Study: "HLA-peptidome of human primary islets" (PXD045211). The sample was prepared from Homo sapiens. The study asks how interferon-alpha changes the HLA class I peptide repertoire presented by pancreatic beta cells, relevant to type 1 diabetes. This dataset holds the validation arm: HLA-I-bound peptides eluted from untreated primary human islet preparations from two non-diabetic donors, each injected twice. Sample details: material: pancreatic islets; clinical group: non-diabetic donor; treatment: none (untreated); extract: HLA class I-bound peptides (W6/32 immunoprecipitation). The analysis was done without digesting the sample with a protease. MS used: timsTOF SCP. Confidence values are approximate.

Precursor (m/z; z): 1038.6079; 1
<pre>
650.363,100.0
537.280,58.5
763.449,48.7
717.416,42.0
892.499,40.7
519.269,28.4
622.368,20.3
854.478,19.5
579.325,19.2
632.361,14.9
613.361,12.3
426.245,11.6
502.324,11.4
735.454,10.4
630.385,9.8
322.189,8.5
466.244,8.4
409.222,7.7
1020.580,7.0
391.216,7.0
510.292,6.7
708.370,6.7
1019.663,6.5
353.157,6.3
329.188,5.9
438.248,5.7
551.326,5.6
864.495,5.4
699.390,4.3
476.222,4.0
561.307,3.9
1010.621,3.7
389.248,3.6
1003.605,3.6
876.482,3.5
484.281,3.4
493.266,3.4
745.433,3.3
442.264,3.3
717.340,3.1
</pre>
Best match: AIHSQLLEK
Match probability: 0.99
Formula: C46H79N13O14
Matched intensity: 84%
Bonds covered: 7 of 8
Source protein: Prefoldin subunit 1 (PFDN1, O60925)
Residues: 75-83
Species: Homo sapiens
Precursor neutral mass: 1037.601 Da
Order not fixed by the main ion series: A1-I2
Marked peaks: 650.363: b(6), 537.280: b(5), 763.449: b(7), 717.416: y(6), 892.499: b(8), 519.269: b(5)-H2O, 622.368: a(6), 854.478: y(7), 632.361: b(6)-H2O, 613.361: y(5)-NH3, 502.324: y(4), 735.454: a(7), 630.385: y(5), 322.189: b(3), 466.244: int IHSQ, 409.222: b(4), 1020.580: p-H2O, 391.216: b(4)-H2O, 353.157: int HSQ, 329.188: int SQL, 864.495: a(8), 484.281: int QLLE, 745.433: b(7)-H2O, 442.264: int SQLL